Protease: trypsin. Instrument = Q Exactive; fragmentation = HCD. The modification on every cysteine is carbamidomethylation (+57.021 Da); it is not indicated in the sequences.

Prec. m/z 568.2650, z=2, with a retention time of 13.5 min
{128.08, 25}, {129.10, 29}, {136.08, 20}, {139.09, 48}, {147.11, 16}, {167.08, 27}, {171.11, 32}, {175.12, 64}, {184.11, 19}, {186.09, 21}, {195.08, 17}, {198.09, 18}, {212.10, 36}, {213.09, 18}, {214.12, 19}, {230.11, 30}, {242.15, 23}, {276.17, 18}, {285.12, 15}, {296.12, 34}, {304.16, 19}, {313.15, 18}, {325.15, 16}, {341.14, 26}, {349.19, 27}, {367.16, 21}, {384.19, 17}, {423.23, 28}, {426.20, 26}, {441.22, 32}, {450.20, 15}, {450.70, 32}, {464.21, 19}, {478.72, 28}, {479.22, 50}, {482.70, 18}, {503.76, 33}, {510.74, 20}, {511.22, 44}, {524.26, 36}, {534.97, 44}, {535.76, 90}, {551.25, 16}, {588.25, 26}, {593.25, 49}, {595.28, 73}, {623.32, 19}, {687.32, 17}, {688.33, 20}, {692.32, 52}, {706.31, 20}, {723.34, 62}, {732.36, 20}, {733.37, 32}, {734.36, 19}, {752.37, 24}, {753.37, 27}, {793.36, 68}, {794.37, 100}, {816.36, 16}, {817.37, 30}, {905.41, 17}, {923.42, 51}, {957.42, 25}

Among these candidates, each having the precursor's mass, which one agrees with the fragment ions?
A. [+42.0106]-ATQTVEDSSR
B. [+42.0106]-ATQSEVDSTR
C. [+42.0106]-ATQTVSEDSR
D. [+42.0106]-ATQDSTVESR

Chosen: A ([+42.0106]-ATQTVEDSSR). b and y ions with a match: 6 for A, 3 for B, 4 for C and 2 for D.

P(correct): 99%
Matched peaks: y7 = 793.36; y1 = 175.12; y6 = 692.32; y5 = 593.25; y3 = 349.19; b4-H2O = 426.20; y4 = 464.21; b3-H2O = 325.15